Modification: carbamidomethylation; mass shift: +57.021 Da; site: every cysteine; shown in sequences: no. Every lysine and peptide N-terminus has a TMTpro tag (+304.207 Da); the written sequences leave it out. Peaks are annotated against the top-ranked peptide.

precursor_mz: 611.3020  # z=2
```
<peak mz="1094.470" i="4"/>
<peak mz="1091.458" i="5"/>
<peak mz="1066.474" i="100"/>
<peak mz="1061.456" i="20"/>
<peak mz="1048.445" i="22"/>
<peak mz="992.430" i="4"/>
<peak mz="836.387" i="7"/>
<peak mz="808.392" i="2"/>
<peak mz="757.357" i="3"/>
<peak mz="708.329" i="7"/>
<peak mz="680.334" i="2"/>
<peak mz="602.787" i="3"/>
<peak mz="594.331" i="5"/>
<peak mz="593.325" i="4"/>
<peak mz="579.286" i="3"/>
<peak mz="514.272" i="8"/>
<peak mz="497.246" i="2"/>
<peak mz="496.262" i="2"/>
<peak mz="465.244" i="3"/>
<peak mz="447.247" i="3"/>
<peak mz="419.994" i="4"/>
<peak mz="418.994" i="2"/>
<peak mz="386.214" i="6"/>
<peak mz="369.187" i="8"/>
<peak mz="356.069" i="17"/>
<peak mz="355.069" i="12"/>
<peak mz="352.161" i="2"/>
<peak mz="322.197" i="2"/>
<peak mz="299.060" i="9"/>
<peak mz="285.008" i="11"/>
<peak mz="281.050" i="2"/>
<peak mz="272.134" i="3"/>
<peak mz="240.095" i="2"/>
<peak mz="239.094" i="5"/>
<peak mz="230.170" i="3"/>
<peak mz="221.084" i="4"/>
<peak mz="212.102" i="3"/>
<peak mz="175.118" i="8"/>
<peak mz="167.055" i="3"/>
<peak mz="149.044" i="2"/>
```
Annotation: 175.118 = y1+; 272.134 = y2-NH3+; 369.187 = y3-NH3+; 386.214 = y3+; 465.244 = b1+; 496.262 = y4-H2O+; 497.246 = y4-NH3+; 514.272 = y4+; 579.286 = b2+; 602.787 = precursor-NH3++; 680.334 = a3+; 708.329 = b3+; 757.357 = y6+; 808.392 = a4+; 836.387 = b4+
Best candidate: CNEQPNR 99%
PTMs: only the fixed ones
Formula: C42[13C]7H81N15[15N]2O17S
Precursor mass error: +0.2 ppm
Backbone bonds with an ion: 5 of 6
Observed mass: 1220.589 Da
Residues whose order the peaks leave open: P5-N6

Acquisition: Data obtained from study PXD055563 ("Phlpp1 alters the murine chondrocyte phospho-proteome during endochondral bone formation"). The sample comes from Mus musculus. Sample conditions: material: chondrocytes; extract: total protein (unenriched); fraction: 12. Peptides were generated by digestion with trypsin. Source instrument: Orbitrap Fusion Lumos.